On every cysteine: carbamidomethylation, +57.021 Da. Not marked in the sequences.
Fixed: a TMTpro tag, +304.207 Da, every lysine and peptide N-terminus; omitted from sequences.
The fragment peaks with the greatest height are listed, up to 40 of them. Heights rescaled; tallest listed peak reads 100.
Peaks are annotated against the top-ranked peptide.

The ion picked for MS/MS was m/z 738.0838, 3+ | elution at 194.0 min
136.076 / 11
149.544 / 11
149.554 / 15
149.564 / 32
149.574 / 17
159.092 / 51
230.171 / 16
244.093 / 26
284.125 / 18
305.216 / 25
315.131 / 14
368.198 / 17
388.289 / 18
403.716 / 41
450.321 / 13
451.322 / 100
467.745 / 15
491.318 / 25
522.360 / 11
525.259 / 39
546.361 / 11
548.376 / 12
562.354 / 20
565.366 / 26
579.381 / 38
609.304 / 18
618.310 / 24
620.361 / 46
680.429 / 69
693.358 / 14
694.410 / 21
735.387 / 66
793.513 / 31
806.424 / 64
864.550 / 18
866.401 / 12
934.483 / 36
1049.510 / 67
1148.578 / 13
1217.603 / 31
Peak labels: 451.322 = y1; 579.381 = y2; 680.429 = y3; 793.513 = y4; 864.550 = y5; 491.318 = b2; 620.361 = b3; 735.387 = b4; 806.424 = b5; 934.483 = b6; 1049.510 = b7; 1148.578 = b8; 562.354 = y2-NH3; 1217.603 = b9-H2O; 244.093 = internal QD; 315.131 = internal DAQ; 305.216 = intact tag
Sequences that fit:
1. SVEDAQDVSLALTQK | 99%
Molecular formula: C83[13C]14H164N20[15N]4O33 | Precursor error: +2.3 ppm | Explained intensity: 60% | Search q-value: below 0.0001 | Protein: Collagen alpha-3(VI) chain (Col6a3, E9PWQ3) | Protein's organism: Mus musculus | Stretches of unproven order: S1-V2, S9-L10

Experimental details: Species: Mus musculus. The peptides come from proteins digested with trypsin. The peptide ions were fragmented by HCD; the mass spectrometer was Orbitrap Fusion.